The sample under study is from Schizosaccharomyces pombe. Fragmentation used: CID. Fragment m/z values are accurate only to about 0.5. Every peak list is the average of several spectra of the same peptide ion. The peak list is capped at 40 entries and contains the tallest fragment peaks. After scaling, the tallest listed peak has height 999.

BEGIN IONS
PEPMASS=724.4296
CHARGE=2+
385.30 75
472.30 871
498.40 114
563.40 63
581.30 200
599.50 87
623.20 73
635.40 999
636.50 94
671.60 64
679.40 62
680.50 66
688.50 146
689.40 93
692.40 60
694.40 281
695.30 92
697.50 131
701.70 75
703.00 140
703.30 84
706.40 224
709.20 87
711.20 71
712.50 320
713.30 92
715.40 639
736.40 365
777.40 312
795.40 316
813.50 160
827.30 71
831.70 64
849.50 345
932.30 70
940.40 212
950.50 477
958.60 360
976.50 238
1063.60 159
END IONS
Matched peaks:
mz,ion
472.30,y4
635.40,y5 +Y
736.40,y6 +T
849.50,y7 +L
950.50,y8 +T
1063.60,y9 +L
385.30,b4
498.40,b5 +L
599.50,b6 +T
712.50,b7 +L
813.50,b8 +T
976.50,b9 +Y
581.30,b6-18
694.40,b7-18
958.60,b9-18
715.40,precursor-18^2
636.50,y5+i
695.30,b7-18+i
Sequence: ISALLTLTYPISR - almost certain
Modifications: none; Elemental formula: C67H114N16O19; Theoretical neutral mass: 1446.8446 Da; Backbone bonds with an ion: 6 of 12; Taxon: Schizosaccharomyces pombe; Residues whose order the peaks leave open: I1-L4, P10-R13